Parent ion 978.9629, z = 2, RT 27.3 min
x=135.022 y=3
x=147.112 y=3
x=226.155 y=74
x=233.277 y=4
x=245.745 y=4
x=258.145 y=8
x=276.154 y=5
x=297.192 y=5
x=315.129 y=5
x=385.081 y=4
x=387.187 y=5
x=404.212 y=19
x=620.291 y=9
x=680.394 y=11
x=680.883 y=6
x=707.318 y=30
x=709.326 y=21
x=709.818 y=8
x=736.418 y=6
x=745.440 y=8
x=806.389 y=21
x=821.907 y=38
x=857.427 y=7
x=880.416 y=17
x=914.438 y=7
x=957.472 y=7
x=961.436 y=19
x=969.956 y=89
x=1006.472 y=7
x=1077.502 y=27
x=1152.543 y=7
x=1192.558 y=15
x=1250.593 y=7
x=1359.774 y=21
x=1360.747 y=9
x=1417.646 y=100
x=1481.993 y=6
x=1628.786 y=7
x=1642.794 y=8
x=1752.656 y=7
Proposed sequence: ENAPKPQDAAEVSSEQEK, 0.99
PTMs: none | Calculated mass: 1955.9072 Da | Matched intensity: 77% | From protein: AT-rich interactive domain-containing protein 5B (ARID5B, Q14865) | Protein positions: 456-473
Peak identities: y1 at 147.112, y2 at 276.154, y3 at 404.212, y5 at 620.291, y6 at 707.318, y7 at 806.389, y9 at 1006.472, y10 at 1077.502, y13 at 1417.646, y13(2+) at 709.326, y15 at 1642.794, y15(2+) at 821.907, y16(2+) at 857.427, y17(2+) at 914.438, b3 at 315.129, b8 at 880.416, b12 at 1250.593, y2-18 at 258.145, y3-17 at 387.187, p-18(2+) at 969.956, int. PK at 226.155, int. APK at 297.192

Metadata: The biological source of the sample is Homo sapiens. The protease here was trypsin. These are HCD spectra.